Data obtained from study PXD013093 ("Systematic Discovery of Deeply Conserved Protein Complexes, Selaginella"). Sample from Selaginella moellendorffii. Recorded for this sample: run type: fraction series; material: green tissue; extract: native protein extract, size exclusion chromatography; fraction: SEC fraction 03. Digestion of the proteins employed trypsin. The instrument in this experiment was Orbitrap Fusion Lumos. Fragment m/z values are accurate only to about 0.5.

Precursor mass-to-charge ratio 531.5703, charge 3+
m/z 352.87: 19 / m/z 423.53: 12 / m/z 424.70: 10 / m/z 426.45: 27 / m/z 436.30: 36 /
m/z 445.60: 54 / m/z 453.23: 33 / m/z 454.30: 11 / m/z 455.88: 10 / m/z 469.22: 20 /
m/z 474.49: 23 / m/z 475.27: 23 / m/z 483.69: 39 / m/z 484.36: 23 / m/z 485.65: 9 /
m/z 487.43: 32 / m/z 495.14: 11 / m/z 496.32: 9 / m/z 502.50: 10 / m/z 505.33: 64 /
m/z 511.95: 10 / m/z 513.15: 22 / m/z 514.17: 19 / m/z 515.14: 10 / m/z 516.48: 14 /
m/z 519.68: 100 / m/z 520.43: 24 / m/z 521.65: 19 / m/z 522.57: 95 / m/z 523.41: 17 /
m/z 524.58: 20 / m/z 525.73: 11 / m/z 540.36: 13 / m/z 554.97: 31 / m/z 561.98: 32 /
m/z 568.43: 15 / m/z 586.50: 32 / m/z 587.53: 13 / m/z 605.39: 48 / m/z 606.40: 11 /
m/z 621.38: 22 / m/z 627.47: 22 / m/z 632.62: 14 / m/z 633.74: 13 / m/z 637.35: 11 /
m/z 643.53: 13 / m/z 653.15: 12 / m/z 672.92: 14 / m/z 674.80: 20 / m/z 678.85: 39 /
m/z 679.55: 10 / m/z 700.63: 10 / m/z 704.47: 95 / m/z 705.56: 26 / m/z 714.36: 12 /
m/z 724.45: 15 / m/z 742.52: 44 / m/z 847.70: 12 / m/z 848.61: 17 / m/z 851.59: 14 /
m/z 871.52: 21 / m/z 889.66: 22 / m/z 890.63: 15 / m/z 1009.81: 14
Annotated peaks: y3 +YDR = 453.23; y4 +S = 540.36; y5 +S = 627.47; y6 +D = 742.52; y7 +F = 889.66; y7++ = 445.60; y8++ +V = 495.14; y9++ +F = 568.43; b5 = 605.39; b6 +V = 704.47; b6++ = 352.87; b7 +F = 851.59; b7++ = 426.45; b8++ +D = 483.69; y3 iso1 = 454.30; b5 iso1 = 606.40; b6 iso1 = 705.56; y7 iso1 = 890.63
Suggested sequence: REDGFVFDSSYDR
Confidence: 0.99
Other contenders: none in contention
PTMs: none | Formula: C69H97N19O25 | Theoretical neutral mass: 1591.6903 Da | Precursor error: -0.8 ppm | Explained intensity: 34% | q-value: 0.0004 | From protein: peptidylprolyl isomerase (SELMODRAFT_48620, D8SQ80) | Organism: Selaginella moellendorffii | Observed mass: 1591.689 Da